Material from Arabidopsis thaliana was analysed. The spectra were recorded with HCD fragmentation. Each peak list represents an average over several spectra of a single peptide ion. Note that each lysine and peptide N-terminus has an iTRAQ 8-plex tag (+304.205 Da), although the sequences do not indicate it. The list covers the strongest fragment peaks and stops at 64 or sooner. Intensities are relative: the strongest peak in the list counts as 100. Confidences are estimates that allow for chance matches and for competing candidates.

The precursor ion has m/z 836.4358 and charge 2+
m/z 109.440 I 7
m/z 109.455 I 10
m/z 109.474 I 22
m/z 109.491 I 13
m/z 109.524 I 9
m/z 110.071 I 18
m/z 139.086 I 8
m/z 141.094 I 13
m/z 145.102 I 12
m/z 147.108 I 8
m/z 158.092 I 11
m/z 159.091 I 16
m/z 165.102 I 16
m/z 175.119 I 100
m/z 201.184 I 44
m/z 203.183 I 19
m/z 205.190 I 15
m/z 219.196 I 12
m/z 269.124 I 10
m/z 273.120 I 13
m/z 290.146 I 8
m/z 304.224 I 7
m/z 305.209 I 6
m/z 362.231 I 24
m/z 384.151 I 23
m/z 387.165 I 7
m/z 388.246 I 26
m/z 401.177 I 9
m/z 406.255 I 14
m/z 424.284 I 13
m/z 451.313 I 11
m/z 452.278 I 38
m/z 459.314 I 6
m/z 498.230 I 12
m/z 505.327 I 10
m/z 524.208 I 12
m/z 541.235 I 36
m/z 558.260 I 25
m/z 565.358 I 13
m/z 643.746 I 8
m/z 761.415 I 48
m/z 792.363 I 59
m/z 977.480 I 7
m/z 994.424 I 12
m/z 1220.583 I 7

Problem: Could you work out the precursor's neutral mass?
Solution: Evaluating 2 × (m/z − 1.00728) gives 1670.857 Da.

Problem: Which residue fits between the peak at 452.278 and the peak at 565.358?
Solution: The distance between the peaks is 113.080, which fits the residue mass of leucine or isoleucine (L/I), 113.084.

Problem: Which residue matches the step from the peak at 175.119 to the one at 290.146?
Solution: Spacing 115.027 -> aspartate (D), residue mass 115.027.

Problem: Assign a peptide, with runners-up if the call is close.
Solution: FLLSDSFPGNDR (0.99)

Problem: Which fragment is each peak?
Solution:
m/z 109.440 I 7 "none"
m/z 109.455 I 10 "none"
m/z 109.474 I 22 "none"
m/z 109.491 I 13 "none"
m/z 109.524 I 9 "none"
m/z 110.071 I 18 "none"
m/z 139.086 I 8 "none"
m/z 141.094 I 13 "none"
m/z 145.102 I 12 "none"
m/z 147.108 I 8 "none"
m/z 158.092 I 11 "y1-NH3"
m/z 159.091 I 16 "none"
m/z 165.102 I 16 "none"
m/z 175.119 I 100 "y1"
m/z 201.184 I 44 "none"
m/z 203.183 I 19 "none"
m/z 205.190 I 15 "none"
m/z 219.196 I 12 "none"
m/z 269.124 I 10 "internal-PGN"
m/z 273.120 I 13 "y2-NH3"
m/z 290.146 I 8 "y2"
m/z 304.224 I 7 "none"
m/z 305.209 I 6 "whole tag"
m/z 362.231 I 24 "none"
m/z 384.151 I 23 "internal-PGND"
m/z 387.165 I 7 "y3-NH3"
m/z 388.246 I 26 "none"
m/z 401.177 I 9 "none"
m/z 406.255 I 14 "none"
m/z 424.284 I 13 "a1"
m/z 451.313 I 11 "none"
m/z 452.278 I 38 "b1"
m/z 459.314 I 6 "none"
m/z 498.230 I 12 "none"
m/z 505.327 I 10 "none"
m/z 524.208 I 12 "none"
m/z 541.235 I 36 "y5-NH3"
m/z 558.260 I 25 "y5"
m/z 565.358 I 13 "b2"
m/z 643.746 I 8 "none"
m/z 761.415 I 48 "none"
m/z 792.363 I 59 "y7"
m/z 977.480 I 7 "none"
m/z 994.424 I 12 "y9"
m/z 1220.583 I 7 "y11"

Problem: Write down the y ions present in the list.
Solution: y1, y2, y5, y7, y9 and y11.